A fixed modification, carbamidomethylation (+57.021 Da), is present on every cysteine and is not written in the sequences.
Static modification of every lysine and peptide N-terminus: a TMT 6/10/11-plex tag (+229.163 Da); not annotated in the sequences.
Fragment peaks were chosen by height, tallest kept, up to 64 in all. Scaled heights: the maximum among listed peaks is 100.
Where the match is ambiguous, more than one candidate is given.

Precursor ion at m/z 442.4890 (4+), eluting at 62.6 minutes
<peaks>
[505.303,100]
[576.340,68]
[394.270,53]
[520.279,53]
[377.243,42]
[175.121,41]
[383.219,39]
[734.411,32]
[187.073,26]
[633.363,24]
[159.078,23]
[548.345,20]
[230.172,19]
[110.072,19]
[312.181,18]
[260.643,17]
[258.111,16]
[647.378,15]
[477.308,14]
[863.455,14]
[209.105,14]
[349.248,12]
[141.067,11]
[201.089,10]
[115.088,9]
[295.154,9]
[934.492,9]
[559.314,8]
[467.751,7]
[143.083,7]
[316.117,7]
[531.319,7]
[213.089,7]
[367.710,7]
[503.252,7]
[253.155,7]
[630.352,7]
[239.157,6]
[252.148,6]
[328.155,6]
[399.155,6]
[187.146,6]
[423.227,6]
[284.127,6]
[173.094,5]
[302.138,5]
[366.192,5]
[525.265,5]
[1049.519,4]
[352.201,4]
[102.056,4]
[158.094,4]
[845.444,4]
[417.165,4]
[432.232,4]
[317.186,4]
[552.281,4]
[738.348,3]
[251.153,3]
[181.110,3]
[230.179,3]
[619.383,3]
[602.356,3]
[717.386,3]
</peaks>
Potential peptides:
* FQAAADAETLHAHR (secure, 99%)
Elemental formula: C74[13C]4H120N23[15N]O23; Theoretical neutral mass: 1765.9063 Da; Error: +11.7 ppm; Explained intensity: 86%; From protein: Rubrerythrin (Dhaf_2295, B8FT92); Peptide ends: one end was not made by the enzyme
Ion assignments:
- 102.056: imm. E
- 110.072: imm. H
- 115.088: int(AA-CO)
- 143.083: int(AA)
- 158.094: y1-NH3+
- 159.078: int(AD-CO)
- 173.094: int(AE-CO)
- 175.121: y1+
- 181.110: int(HA-CO)
- 187.073: int(AD)
- 201.089: int(AE)
- 209.105: int(HA)
- 230.172: tag ion
- 251.153: int(LH)
- 258.111: int(AAD)
- 260.643: y4++
- 284.127: int(AET-H2O)
- 295.154: y2-NH3+
- 302.138: int(AET)
- 312.181: y2+
- 316.117: int(DAE)
- 317.186: y5++
- 349.248: a1+
- 352.201: int(TLH)
- 366.192: y3-NH3+
- 367.710: y6++
- 377.243: b1+
- 383.219: y3+
- 417.165: int(DAET)
- 423.227: y7-H2O++
- 432.232: y7++
- 467.751: y8++
- 477.308: a2+
- 503.252: y4-NH3+
- 505.303: b2+
- 520.279: y4+
- 525.265: y9++
- 548.345: a3+
- 559.314: b3-NH3+
- 576.340: b3+
- 619.383: a4+
- 630.352: b4-NH3+
- 633.363: y5+
- 647.378: b4+
- 717.386: y6-NH3+
- 734.411: y6+
- 845.444: y7-H2O+
- 863.455: y7+
- 934.492: y8+
- 1049.519: y9+

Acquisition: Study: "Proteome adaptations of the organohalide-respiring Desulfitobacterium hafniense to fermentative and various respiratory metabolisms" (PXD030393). This one is from Desulfitobacterium hafniense DCB-2. The protein sample was treated with trypsin for digestion. These are HCD spectra acquired on Orbitrap Fusion Lumos.